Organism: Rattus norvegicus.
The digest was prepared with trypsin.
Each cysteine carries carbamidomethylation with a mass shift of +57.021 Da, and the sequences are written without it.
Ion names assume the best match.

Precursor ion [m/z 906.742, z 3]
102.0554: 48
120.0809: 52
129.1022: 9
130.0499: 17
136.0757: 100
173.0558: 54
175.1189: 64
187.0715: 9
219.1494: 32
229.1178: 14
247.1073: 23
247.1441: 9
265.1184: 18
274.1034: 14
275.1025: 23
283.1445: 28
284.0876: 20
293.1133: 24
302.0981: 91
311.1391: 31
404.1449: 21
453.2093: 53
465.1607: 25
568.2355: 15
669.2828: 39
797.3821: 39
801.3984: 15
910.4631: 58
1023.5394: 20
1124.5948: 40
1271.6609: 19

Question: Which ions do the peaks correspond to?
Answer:
102.0554	imm(E)
120.0809	imm(F)
136.0757	imm(Y)
173.0558	b2
175.1189	y1
187.0715	GE internal
219.1494	FV-CO internal
229.1178	VE internal
247.1441	FV internal
265.1184	EY-CO internal
274.1034	a3
275.1025	EY-H2O internal
283.1445	YF-CO internal
284.0876	b3-H2O
293.1133	EY internal
302.0981	b3
311.1391	YF internal
453.2093	y3
465.1607	b4
568.2355	y4
669.2828	y5
797.3821	y6
910.4631	y7
1023.5394	y8
1124.5948	y9
1271.6609	y10

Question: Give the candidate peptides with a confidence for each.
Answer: DGEYFVEYDGGNTFTILKTDYDR (prob. 0.99)

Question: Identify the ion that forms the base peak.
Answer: Peak at m/z 136.0757, assigned imm(Y): the immonium ion of tyrosine.